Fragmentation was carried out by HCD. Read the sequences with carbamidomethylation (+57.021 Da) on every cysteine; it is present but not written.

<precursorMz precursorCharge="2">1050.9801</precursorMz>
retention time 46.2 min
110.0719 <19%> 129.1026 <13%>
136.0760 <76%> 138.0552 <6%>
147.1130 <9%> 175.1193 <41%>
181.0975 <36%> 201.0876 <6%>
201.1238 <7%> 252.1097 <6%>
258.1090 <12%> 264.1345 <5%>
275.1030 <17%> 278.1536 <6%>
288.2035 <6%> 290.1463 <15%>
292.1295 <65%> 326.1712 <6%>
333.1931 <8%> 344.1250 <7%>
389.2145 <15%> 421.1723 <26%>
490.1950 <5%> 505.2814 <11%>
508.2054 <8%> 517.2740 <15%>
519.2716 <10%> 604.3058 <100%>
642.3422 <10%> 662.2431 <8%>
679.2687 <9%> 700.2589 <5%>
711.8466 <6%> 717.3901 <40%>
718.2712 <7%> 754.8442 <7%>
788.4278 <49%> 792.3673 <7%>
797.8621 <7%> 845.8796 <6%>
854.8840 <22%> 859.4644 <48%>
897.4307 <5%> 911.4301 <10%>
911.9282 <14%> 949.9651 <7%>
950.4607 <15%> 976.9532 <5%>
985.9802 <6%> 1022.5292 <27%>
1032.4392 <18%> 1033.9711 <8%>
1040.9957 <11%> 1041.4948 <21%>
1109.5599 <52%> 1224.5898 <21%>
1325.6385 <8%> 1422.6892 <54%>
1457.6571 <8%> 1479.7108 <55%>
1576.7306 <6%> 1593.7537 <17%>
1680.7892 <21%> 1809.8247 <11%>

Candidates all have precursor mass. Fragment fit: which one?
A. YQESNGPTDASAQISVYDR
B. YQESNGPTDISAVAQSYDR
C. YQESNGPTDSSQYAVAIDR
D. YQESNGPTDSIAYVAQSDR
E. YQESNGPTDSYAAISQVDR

It's E: YQESNGPTDSYAAISQVDR. The matched b and y ions number 15 for A, 15 for B, 16 for C, 16 for D and 22 for E.

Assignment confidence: near certain
Peak assignments:
- 604.3058: y5
- 136.0760: imm Y
- 292.1295: b2
- 1479.7108: y14
- 1422.6892: y13
- 1109.5599: y10
- 788.4278: y7
- 859.4644: y8
- 175.1193: y1
- 717.3901: y6
- 1022.5292: y9
- 421.1723: b3
- 1680.7892: y16
- 1224.5898: y11
- 1593.7537: y15
- 275.1030: b2-NH3
- 290.1463: y2
- 517.2740: y4
- 389.2145: y3
- 258.1090: int QE
- 1809.8247: y17
- 679.2687: b6
- 662.2431: b6-NH3
- 1325.6385: y12
- 508.2054: b4
- 201.1238: int IS
- 711.8466: y13^2
- 1576.7306: y15-NH3
- 264.1345: a2
- 490.1950: b4-H2O